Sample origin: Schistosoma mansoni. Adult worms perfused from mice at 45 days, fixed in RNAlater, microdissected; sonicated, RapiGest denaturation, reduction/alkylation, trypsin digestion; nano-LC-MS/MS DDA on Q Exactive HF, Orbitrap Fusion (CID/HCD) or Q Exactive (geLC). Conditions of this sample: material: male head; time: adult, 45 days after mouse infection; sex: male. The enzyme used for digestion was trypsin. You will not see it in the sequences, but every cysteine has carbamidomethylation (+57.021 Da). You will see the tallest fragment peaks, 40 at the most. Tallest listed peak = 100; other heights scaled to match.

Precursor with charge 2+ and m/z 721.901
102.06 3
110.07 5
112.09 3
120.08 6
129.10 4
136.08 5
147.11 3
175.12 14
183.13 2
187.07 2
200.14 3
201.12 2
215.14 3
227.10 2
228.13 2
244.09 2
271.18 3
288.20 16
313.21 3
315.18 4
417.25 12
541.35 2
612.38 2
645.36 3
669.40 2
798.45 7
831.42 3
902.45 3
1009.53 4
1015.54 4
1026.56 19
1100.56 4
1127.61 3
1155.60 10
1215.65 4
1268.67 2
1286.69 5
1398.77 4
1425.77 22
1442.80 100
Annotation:
- y1 +R, 175.12
- y2 +L, 288.20
- y3 +E, 417.25
- y5 +LD, 645.36
- y7 +GE, 831.42
- y8 +A, 902.45
- y9 +L, 1015.54
- y11 +TV, 1215.65
- y12 +A, 1286.69
- b5, 541.35
- b6 +A, 612.38
- b7 +G, 669.40
- b8 +E, 798.45
- b10 +LD, 1026.56
- b11 +E, 1155.60
- b12 +L, 1268.67
- y2-NH3, 271.18
- b10-NH3, 1009.53
- a11, 1127.61
- precursor, 1442.80
- imm. E, 102.06
- imm. R-NH3, 112.09
Best hit: RATVLAGELDELR 99%
Modified residues: none
Elemental formula: C61H107N19O21
Bonds covered: 10 of 12
Residues whose order the peaks leave open: T3-V4, L9-D10